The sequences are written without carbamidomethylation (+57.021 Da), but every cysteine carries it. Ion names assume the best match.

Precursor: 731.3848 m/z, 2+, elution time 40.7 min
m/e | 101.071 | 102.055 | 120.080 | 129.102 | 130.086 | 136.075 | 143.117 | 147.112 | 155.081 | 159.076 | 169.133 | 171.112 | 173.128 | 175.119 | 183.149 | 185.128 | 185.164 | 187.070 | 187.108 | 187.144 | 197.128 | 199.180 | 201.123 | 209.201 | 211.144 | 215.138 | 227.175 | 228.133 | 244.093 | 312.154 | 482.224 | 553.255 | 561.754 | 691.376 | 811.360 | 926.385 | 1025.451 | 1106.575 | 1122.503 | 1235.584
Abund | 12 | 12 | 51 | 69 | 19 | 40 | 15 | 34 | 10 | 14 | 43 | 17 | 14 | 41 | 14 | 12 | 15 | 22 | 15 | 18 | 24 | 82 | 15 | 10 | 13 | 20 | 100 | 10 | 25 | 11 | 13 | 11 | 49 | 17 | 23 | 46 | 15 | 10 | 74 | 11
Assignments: 129.102 y1-H2O, 130.086 y1-NH3, 136.075 imm(Y), 147.112 y1, 159.076 int(SA), 169.133 int(PV-CO), 183.149 int(LP-CO), 197.128 int(PV), 199.180 a2, 211.144 int(LP), 227.175 b2, 312.154 int(PVD), 482.224 y4, 553.255 y5, 561.754 y11 2+, 811.360 y8, 926.385 y9, 1025.451 y10, 1122.503 y11, 1235.584 y12
Shortlist:
1. LLLPVDGNSAGYDK: very strong, 99%
PTMs: none
Formula: C65H104N16O22
Explained intensity: 66%
Bond coverage: 8 of 13
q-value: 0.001
Observed mass: 1460.755 Da

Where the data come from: The sample: organism: Homo sapiens; material: dental calculus; extract: EDTA demineralization, FASP tryptic digest. Digestion protease: trypsin. Which instrument? Q Exactive HF.